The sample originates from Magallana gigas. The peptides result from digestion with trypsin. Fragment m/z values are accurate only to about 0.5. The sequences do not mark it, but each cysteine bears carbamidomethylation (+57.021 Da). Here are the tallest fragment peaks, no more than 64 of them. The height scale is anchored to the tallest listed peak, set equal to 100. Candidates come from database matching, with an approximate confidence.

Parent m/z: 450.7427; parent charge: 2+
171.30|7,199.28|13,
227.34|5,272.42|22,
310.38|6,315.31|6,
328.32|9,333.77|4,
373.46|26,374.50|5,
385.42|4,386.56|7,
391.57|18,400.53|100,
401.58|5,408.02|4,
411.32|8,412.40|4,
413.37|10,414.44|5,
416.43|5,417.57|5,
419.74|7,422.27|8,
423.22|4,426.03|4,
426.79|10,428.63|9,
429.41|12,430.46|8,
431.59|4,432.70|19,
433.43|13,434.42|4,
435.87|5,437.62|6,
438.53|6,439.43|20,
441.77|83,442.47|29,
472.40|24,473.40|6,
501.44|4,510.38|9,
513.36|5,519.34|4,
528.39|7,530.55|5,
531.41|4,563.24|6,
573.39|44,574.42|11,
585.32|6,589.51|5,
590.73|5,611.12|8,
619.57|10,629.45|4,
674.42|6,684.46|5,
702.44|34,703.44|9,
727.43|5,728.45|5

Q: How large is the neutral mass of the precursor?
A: Multiplying (m/z − 1.00728) by 2 gives a neutral mass of 899.471 Da.

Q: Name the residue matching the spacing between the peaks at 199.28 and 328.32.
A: Taking the difference yields 129.04, in agreement with glutamate (E), residue mass 129.04.

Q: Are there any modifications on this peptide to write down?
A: No reportable modification.

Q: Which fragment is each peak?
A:
- y2, 272.42
- y3, 373.46
- y4, 472.40
- y5, 573.39
- y6, 702.44
- y7++, 400.53
- b2, 199.28
- b3, 328.32
- b4, 429.41
- b5, 528.39
- b6, 629.45
- y6-H2O, 684.46
- b3-H2O, 310.38
- b4-H2O, 411.32
- b5-H2O, 510.38
- a2, 171.30
- parent-H2O++, 441.77
- y3 iso1, 374.50
- y4 iso1, 473.40
- y5 iso1, 574.42
- y6 iso1, 703.44

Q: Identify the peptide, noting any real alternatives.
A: TPETVTPR
Conf.: 99%
Also possible: n/a

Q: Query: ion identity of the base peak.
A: m/z 400.53 represents y7++, namely the last 7 residues (PETVTPR), charge 2+.

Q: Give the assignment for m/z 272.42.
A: m/z 272.42: y2, the last 2 residues (PR), charge 1+.

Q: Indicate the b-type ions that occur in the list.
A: b2, b3, b4, b5 and b6.

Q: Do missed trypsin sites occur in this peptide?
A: The peptide contains none.